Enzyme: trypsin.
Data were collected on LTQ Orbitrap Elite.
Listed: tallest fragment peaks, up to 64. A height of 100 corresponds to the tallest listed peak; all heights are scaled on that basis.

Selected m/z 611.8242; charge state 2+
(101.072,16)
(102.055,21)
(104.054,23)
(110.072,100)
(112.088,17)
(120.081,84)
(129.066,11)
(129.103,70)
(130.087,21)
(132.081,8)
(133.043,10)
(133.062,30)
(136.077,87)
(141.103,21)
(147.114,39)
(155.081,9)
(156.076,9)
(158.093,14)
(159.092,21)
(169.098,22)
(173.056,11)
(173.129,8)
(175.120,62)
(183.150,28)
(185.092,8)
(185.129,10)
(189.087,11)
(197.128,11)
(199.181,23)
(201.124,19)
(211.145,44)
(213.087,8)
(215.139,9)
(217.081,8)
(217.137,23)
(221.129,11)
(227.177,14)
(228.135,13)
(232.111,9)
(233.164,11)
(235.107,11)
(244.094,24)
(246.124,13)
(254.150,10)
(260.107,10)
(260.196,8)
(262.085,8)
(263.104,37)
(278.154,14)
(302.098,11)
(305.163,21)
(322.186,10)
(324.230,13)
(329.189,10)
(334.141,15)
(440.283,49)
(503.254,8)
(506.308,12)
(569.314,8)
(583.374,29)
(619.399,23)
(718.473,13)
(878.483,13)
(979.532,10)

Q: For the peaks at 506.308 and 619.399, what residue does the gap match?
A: Subtraction gives 113.091, which matches the residue mass of leucine or isoleucine (L/I) (113.084).

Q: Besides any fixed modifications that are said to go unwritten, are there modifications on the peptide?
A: Yes, carbamidomethylation on C4.

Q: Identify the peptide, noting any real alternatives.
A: DQTC[Carbamidomethyl]VIAIFR
Estimated confidence: firm, 99%
Runners-up: n/a

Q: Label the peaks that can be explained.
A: 101.072 is immonium Q | 112.088 is immonium R-NH3 | 120.081 is immonium F | 133.043 is immonium C(cam) | 158.093 is y1-NH3 | 175.120 is y1 | 244.094 is b2 | 305.163 is y2-NH3 | 322.186 is y2 | 506.308 is y4 | 619.399 is y5 | 718.473 is y6 | 878.483 is y7 | 979.532 is y8

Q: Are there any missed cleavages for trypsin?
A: No missed sites.

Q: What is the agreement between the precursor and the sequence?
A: Since the calculated m/z is 611.8161, the error works out to +13.3 ppm.